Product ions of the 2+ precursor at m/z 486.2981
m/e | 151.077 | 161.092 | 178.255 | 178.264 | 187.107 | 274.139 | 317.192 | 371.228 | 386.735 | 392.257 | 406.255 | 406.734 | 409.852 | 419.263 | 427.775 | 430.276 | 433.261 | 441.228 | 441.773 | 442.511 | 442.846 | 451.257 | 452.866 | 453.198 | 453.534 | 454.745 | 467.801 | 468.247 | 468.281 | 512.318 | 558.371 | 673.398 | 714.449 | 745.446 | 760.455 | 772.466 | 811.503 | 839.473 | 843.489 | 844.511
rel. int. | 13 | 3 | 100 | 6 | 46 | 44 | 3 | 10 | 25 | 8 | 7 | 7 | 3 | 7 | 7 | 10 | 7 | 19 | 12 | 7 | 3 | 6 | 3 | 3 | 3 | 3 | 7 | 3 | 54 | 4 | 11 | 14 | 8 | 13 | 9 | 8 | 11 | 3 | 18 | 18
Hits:
#1 KELKQLAAA (90%)
Mods: none
Molecular formula: C43H78N12O13
Calculated mass: 970.5811 Da
Bonds covered: 5 of 8
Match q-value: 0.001
Taxon: Homo sapiens
Neutral mass: 970.582 Da
Peak identities:
y2 161.092
y7 714.449
y8 843.489
b3 371.228
b7 811.503
b7++ 406.255
b8++ 441.773
b8-NH3++ 433.261

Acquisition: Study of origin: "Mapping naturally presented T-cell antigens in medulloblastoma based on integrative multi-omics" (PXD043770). The sample originates from Homo sapiens. Tissue lysed in CHAPS buffer; HLA-I (W6/32) and HLA-II (Tü39/L243) immunoaffinity purification, TFA elution, ultrafiltration; some ZipTip C18 desalted, others direct injection; label-free DDA on Orbitrap Fusion Lumos. Sample conditions: material: brain tumor tissue; clinical group: medulloblastoma; extract: HLA class I immunoprecipitation (W6/32). Measurement was carried out with no protease digestion. Spectra were recorded on Orbitrap Fusion Lumos using CID fragmentation.